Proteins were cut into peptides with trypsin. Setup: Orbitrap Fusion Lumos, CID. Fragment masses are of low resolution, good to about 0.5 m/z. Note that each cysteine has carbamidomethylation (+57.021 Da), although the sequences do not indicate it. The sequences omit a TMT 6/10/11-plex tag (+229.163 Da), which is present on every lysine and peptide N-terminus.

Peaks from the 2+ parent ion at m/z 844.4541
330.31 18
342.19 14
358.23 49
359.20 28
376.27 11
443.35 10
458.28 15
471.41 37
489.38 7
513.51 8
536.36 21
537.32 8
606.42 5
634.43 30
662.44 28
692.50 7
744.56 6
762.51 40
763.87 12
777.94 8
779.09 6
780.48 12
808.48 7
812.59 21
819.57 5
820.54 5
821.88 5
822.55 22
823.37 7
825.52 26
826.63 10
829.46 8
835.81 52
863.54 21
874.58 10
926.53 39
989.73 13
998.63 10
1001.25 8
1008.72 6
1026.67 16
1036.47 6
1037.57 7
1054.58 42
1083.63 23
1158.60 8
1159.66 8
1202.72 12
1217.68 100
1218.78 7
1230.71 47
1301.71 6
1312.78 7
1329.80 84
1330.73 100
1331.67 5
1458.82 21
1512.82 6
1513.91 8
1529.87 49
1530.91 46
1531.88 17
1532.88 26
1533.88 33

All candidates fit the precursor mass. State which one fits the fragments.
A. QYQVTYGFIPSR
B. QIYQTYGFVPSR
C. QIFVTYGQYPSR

Answer: B

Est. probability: 0.99
Explained peaks: 330.31 -> a1, 342.19 -> y3-17, 358.23 -> b1, 443.35 -> a2, 458.28 -> y4, 471.41 -> b2, 606.42 -> a3, 634.43 -> b3, 662.44 -> y6, 744.56 -> b4-18, 762.51 -> b4, 808.48 -> y7-17, 825.52 -> y7, 826.63 -> y7 13C, 835.81 -> precursor-18(2+), 863.54 -> b5, 926.53 -> y8, 998.63 -> a6, 1008.72 -> b6-18, 1026.67 -> b6, 1036.47 -> y9-18, 1037.57 -> y9-17, 1054.58 -> y9, 1083.63 -> b7, 1202.72 -> a8, 1217.68 -> y10, 1218.78 -> y10 13C, 1230.71 -> b8, 1301.71 -> a9, 1329.80 -> b9, 1330.73 -> y11, 1331.67 -> y11 13C, 1513.91 -> b11